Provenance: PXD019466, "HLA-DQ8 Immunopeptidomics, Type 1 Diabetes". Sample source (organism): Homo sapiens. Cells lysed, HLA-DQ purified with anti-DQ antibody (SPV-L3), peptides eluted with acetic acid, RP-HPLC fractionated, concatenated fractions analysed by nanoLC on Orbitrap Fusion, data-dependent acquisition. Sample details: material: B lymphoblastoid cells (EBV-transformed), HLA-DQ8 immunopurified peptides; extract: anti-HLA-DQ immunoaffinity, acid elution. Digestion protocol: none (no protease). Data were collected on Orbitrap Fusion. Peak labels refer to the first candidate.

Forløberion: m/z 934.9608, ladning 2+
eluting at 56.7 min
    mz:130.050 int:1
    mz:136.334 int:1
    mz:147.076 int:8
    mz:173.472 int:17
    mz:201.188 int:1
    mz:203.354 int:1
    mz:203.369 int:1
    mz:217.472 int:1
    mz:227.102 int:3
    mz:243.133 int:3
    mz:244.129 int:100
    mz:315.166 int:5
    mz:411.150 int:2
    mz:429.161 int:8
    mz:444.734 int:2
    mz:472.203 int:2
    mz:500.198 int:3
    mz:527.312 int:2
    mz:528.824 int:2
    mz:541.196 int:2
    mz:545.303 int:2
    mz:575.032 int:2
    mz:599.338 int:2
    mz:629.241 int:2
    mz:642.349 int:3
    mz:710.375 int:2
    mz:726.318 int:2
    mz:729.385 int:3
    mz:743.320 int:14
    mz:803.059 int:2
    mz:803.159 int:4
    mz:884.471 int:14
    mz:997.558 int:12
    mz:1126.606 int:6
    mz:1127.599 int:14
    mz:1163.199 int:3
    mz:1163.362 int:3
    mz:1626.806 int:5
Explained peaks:
m/z 147.076: y1 +Q
m/z 244.129: y2 +P
m/z 315.166: y3 +A
m/z 743.320: y7
m/z 243.133: b2 +LE
m/z 599.338: b5 +IDK
m/z 884.471: b8 +EGV
m/z 997.558: b9 +I
m/z 1126.606: b10 +E
m/z 130.050: y1-NH3
m/z 227.102: y2-NH3
m/z 629.241: y6-NH3
m/z 710.375: b6-H2O
m/z 429.161: internal-PDTD
m/z 500.198: internal-PDTDA
Sequence: LEIDKEGVIEPDTDAPQ
Conf.: 99%
Modified residues: none | Elemental formula: C80H129N19O32 | Calculated mass: 1867.9051 Da | Precursor error: +1.0 ppm | Explained intensity: 71% | Cleavages seen: 8 of 16 | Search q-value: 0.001